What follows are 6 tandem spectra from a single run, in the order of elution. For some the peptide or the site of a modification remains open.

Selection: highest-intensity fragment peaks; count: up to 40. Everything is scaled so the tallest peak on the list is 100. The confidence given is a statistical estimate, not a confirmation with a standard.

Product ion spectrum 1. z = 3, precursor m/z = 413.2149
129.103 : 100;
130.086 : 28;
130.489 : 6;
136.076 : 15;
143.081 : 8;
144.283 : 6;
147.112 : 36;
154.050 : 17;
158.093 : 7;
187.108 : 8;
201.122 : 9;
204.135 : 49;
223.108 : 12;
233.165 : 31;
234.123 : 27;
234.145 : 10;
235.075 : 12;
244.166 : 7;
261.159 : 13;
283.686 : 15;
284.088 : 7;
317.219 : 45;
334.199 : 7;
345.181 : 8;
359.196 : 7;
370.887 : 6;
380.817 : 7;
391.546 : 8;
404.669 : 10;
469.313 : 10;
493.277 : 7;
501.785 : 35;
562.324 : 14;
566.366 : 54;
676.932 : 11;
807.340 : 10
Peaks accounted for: y1 +K at 147.112, y2 +G at 204.135, y3 +L at 317.219, y9^2 at 501.785, b2 +SM[+15.9949] at 235.075, b7 at 807.340, y1-18 at 129.103, y1-17 at 130.086, y2-17 at 187.108, y9-17^2 at 493.277, precursor-64^3 at 391.546, internal-TKD at 345.181
Proposed peptide: SM[+15.9949]TKDNNLLGK picked at isotope +1 (almost certain)

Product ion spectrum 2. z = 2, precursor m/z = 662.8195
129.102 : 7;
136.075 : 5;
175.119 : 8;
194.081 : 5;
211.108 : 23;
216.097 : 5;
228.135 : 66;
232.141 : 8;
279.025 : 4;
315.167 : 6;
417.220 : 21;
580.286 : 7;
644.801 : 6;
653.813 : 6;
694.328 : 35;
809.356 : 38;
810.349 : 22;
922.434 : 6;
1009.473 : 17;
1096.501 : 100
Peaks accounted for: y1 +R at 175.119, y2 +G at 232.141, y4 +GQ at 417.220, y5 +Y at 580.286, y6 +N at 694.328, y7 +D at 809.356, y8 +I at 922.434, y9 +S at 1009.473, y10 +S at 1096.501, b2 +VQ at 228.135, b3 +S at 315.167, b2-17 at 211.108, precursor-17^2 at 653.813, internal-QS at 216.097, imm Y at 136.075
Proposed peptide: VQSSIDNYGQGR picked at isotope +1 (almost certain)

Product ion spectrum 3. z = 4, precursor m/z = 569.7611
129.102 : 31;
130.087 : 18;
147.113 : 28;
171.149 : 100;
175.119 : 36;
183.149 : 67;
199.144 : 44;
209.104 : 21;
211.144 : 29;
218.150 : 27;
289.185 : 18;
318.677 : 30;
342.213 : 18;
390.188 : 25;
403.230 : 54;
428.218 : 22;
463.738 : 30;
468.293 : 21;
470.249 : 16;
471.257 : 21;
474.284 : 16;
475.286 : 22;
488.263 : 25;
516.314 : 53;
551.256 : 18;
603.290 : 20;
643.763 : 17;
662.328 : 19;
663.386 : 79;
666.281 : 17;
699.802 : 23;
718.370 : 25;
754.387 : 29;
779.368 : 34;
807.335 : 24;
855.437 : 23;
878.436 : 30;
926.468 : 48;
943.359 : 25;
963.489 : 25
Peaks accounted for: y1 +K at 147.113, y1-18 at 129.102, y1-17 at 130.087, y9-18^2 at 551.256
Proposed peptide: QQQQQEKEEEEVVEEEEK picked at isotope +1 (less likely)

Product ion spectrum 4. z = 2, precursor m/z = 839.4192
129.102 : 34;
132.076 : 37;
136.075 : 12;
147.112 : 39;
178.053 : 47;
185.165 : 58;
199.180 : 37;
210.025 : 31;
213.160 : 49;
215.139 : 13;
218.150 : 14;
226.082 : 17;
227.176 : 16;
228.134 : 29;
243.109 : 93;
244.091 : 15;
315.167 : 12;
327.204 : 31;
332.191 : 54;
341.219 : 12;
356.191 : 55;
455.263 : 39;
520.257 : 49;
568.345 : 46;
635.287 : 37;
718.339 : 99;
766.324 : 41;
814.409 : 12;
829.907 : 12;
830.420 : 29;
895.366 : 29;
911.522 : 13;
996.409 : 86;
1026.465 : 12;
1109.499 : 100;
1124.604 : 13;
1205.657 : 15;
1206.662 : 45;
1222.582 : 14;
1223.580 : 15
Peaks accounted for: y1 +K at 147.112, y2 +A at 218.150, y3 +N at 332.191, y5 +GM at 520.257, y6 +D at 635.287, y7 +M at 766.324, y8 +E at 895.366, y9 +T at 996.409, y10 +L at 1109.499, y11 +I at 1222.582, b2 +VI at 213.160, b3 +N at 327.204, b4 +Q at 455.263, b5 +I at 568.345, b8 +LTE at 911.522, y1-18 at 129.102, y3-17 at 315.167, a2 at 185.165, precursor-18^2 at 829.907, precursor-17^2 at 830.420, internal-IL-28 at 199.180, internal-LT at 215.139, internal-IL at 227.176, internal-IN at 228.134, internal-NQ at 243.109, internal-INQ at 356.191, y11 isotope at 1223.580
Proposed peptide: VINQILTEMDGMNAK picked at isotope +1 (almost certain)

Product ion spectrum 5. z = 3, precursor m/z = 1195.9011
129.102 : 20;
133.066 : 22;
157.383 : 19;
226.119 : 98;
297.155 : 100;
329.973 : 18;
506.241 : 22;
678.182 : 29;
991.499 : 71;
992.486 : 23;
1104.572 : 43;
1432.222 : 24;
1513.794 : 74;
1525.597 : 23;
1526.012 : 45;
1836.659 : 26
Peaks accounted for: y4 at 506.241, y9 at 991.499, y10 +L at 1104.572, y14 at 1513.794, y1-18 at 129.102, internal-PQA at 297.155
Proposed peptide: VIGDC[+57.0215]GFEHPSEVQNEC[+57.0215]IPQAILGTDVIC[+57.0215]QAK picked at isotope +1 (about even)

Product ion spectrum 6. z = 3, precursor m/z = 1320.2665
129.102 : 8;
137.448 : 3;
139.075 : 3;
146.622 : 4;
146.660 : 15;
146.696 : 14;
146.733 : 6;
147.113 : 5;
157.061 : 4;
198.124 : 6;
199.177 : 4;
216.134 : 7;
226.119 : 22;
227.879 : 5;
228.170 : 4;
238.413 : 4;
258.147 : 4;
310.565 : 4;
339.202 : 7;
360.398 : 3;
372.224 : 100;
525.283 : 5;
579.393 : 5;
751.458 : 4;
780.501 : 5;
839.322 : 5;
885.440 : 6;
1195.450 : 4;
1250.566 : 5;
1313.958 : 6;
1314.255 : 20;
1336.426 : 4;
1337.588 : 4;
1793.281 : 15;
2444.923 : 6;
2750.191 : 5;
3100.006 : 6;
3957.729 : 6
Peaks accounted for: y1 +K at 147.113, y3 +PQ at 372.224, y8 at 885.440, y11 +SYD at 1250.566, y12 +S at 1337.588, b7 at 780.501, b33^2 at 1793.281, y1-18 at 129.102, y2-17 at 258.147, a2 at 199.177, internal-PQ-28 at 198.124, internal-SK at 216.134, internal-PQ at 226.119, internal-PLQ at 339.202, internal-PLQW at 525.283
Proposed peptide: LLSKPLQWMFSNFDESSSSSSSSSSSYDDGNNIPQK picked at isotope +2 (about even)

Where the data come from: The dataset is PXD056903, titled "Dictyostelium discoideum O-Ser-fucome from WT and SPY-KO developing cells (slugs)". The sample comes from Dictyostelium discoideum. O-fucosylated proteins of Dictyostelium discoideum slugs were captured by immunoprecipitation with anti-O-Ser-fucose antibodies. Wild-type AX3 was compared with a spy knockout lacking the O-fucosyltransferase, using three biological replicates with three technical replicates each. Experimental condition: strain: AX3; genotype: wild type; treatment: immunoprecipitation with anti-O-Ser-fucose antibody; extract: anti-FOS immunoprecipitate. The sample was digested using trypsin. Fragmentation by HCD; spectra measured on Q Exactive Plus.